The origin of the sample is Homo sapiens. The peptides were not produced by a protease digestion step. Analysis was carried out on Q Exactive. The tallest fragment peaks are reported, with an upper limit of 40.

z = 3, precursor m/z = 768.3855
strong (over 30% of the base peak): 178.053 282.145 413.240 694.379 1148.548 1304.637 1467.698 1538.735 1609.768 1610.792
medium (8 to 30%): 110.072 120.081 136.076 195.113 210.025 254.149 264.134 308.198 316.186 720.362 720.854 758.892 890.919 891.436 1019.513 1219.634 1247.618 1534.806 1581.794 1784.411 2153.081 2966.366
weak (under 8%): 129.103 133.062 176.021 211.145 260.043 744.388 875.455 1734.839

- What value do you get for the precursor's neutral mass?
  2302.135 Da = 3 × (m/z − 1.00728).

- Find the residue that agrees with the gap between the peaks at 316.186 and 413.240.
  With a residue mass of 97.053, proline (P) matches the gap of 97.054.

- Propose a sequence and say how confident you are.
  [Gln->pyro-Glu]-QLRPEHFQEVGYAAPPSPPLS [almost certain]

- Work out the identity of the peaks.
  m/z 110.072: imm H
m/z 120.081: imm F
m/z 136.076: imm Y
m/z 195.113: internal PP
m/z 211.145: internal PL
m/z 264.134: internal PPS-H2O
m/z 282.145: internal PPS
m/z 308.198: internal PPL
m/z 316.186: y3
m/z 413.240: y4
m/z 694.379: y7
m/z 744.388: b6
m/z 891.436: b7
m/z 1019.513: b8
m/z 1148.548: b9
m/z 1247.618: b10
m/z 1304.637: b11
m/z 1467.698: b12
m/z 1538.735: b13
m/z 1609.768: b14

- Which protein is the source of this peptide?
  Extracellular matrix protein 1 (ECM1, Q16610), residues 32 to 52.

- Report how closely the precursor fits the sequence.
  Calculated m/z 768.3867 implies an error of -1.5 ppm.

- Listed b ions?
  b6, b7, b8, b9, b10, b11, b12, b13 and b14.

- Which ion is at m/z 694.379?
  mz=694.379; ion=y7; description=the last 7 residues (PPSPPLS), charge 1+